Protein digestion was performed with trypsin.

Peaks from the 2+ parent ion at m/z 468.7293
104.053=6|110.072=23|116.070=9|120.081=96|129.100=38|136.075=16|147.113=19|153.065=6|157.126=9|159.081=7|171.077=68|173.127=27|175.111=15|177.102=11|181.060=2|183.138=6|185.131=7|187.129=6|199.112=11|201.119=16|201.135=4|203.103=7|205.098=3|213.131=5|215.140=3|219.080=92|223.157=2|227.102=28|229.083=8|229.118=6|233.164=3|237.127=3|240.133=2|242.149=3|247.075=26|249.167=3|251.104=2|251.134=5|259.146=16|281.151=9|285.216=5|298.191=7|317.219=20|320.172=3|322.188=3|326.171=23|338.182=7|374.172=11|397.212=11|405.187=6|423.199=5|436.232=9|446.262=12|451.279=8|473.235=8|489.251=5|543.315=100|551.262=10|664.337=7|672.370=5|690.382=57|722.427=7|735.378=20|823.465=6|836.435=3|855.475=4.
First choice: DMFPEVAK (98%)
PTMs: none; Molecular formula: C42H65N9O13S; Monoisotopic mass: 935.4423 Da; Precursor mass error: +1.9 ppm; Share of listed intensity explained: 52%; Bonds covered: 5 of 7; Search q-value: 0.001; Precursor neutral mass: 935.444 Da
What each peak is:
543.315,y5
120.081,imm(F)
219.080,a2
690.382,y6
227.102,internal-PE
247.075,b2
326.171,internal-PEV
317.219,y3
147.113,y1
446.262,y4
397.212,internal-PEVA
374.172,internal-FPE
104.053,imm(M)
229.118,internal-EV
672.370,y6-H2O